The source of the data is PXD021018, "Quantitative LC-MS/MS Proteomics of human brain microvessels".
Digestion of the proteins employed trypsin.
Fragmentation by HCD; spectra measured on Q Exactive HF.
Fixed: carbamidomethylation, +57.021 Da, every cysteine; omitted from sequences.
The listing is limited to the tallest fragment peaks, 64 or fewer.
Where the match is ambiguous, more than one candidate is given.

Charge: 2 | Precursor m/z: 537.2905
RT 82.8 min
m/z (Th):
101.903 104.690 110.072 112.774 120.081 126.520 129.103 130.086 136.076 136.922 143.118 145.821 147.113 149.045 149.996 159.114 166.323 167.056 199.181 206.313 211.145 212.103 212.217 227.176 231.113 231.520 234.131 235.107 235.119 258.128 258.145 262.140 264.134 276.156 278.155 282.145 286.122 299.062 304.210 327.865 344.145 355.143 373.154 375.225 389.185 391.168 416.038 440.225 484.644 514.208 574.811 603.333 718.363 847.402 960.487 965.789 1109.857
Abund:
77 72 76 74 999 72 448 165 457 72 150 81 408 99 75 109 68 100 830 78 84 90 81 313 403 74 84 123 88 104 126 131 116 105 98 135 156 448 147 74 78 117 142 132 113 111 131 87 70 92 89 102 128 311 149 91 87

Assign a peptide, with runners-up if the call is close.
ILEDLDLDK, 0.99

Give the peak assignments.
129.103 y1-H2O, 130.086 y1-NH3, 147.113 y1, 199.181 a2, 227.176 b2, 262.140 y2, 344.145 int. DLD, 375.225 y3, 603.333 y5, 718.363 y6, 847.402 y7, 960.487 y8

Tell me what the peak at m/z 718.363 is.
Peak m/z 718.363 -> y6: the last 6 residues (DLDLDK), charge 1+.

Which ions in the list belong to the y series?
y1, y2, y3, y5, y6, y7 and y8.